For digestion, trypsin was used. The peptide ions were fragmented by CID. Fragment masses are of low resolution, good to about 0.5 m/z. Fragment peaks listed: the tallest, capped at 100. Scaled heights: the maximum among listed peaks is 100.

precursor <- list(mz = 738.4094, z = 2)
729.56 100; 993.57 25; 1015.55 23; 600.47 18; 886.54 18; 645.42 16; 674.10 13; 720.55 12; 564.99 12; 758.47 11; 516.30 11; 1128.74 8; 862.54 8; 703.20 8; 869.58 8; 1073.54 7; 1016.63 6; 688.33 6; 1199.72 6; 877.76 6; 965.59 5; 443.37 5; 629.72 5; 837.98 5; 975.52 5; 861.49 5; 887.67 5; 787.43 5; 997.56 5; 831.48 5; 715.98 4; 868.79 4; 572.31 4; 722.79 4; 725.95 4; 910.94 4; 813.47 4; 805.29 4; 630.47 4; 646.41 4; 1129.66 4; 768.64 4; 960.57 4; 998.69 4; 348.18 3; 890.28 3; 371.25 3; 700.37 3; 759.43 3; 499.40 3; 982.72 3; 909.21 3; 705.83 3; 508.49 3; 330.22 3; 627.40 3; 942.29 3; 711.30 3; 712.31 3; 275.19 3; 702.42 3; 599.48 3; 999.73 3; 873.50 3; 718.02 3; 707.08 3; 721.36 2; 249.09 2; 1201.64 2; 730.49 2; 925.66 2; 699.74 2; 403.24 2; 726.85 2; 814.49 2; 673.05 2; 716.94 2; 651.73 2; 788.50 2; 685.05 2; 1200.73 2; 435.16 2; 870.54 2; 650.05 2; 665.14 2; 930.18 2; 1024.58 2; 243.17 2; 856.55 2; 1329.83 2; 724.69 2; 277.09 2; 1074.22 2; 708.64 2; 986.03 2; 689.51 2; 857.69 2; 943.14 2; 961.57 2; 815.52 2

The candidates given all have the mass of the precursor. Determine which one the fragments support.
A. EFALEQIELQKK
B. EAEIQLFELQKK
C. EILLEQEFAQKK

A
The b and y ions that match come to 23 for A, 13 for B and 9 for C.

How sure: 99%
Peak assignments: y2+ +KK at 275.19; y3+ +Q at 403.24; y4+ +L at 516.30; y5+ +E at 645.42; y6+ +I at 758.47; y7+ +Q at 886.54; y8+ +E at 1015.55; y9+ +L at 1128.74; y9++ at 564.99; y10+ +A at 1199.72; y10++ at 600.47; y11++ +F at 674.10; b2+ +EF at 277.09; b3+ +A at 348.18; b7+ at 831.48; b8+ +E at 960.57; b9+ +L at 1073.54; b10+ +Q at 1201.64; y5-H2O+ at 627.40; y7-NH3+ at 869.58; y8-H2O+ at 997.56; b3-H2O+ at 330.22; b5-H2O+ at 572.31; b6-H2O+ at 700.37; b7-H2O+ at 813.47; a2+ at 249.09; p-H2O++ at 729.56; y5+ isotope at 646.41; y6+ isotope at 759.43; y7-NH3+ isotope at 870.54; y7+ isotope at 887.67; b8+ isotope at 961.57; y8-H2O+ isotope at 998.69; y8+ isotope at 1016.63; y9+ isotope at 1129.66; y10+ isotope at 1200.73